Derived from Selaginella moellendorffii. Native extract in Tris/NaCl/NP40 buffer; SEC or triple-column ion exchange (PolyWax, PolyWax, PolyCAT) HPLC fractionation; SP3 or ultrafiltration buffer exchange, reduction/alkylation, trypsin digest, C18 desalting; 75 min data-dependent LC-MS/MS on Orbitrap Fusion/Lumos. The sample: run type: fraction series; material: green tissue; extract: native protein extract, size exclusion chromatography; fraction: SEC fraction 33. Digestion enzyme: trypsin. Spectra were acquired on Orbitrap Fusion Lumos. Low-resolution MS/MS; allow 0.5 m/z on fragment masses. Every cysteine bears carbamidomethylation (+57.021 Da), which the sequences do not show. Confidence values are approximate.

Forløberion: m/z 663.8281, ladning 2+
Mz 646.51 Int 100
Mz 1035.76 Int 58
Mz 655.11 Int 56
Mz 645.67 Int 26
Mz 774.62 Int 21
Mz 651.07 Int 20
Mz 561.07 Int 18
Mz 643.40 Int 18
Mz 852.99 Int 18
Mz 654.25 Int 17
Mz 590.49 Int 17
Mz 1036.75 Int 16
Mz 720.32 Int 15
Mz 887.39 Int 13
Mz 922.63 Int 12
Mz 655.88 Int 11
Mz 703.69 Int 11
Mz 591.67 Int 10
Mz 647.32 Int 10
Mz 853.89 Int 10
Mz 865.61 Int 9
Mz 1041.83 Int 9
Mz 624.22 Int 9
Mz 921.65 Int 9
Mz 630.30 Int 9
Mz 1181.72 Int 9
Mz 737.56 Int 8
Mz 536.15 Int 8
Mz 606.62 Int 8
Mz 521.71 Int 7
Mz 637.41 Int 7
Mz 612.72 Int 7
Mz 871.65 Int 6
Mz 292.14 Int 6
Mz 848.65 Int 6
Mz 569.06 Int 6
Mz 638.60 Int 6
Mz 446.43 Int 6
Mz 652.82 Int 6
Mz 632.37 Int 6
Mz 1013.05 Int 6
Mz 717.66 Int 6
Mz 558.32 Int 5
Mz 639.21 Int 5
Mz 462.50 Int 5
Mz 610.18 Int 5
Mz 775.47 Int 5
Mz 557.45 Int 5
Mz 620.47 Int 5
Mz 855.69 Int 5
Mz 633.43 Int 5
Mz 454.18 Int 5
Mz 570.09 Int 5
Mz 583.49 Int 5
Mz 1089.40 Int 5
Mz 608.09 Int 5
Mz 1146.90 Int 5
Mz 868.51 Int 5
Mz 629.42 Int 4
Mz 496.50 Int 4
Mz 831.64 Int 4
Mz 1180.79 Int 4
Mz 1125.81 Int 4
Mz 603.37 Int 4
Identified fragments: 462.50 = y3, 590.49 = y4, 655.11 = parent-H2O²⁺, 703.69 = y5, 737.56 = b6, 774.62 = y6, 775.47 = y6+i, 848.65 = b7-NH3, 865.61 = b7, 921.65 = y7, 1035.76 = y8, 1036.75 = y8+i, 1180.79 = b9
Proposed sequence: YQNFAIQWEK
Confidence: firm
Mods: none; Elemental formula: C63H87N15O17; Calculated monoisotopic mass: 1325.6404 Da; Mass error: +0.9 ppm; Matched intensity: 30%; Backbone bonds with an ion: 7 of 9; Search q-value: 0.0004; Organism: Selaginella moellendorffii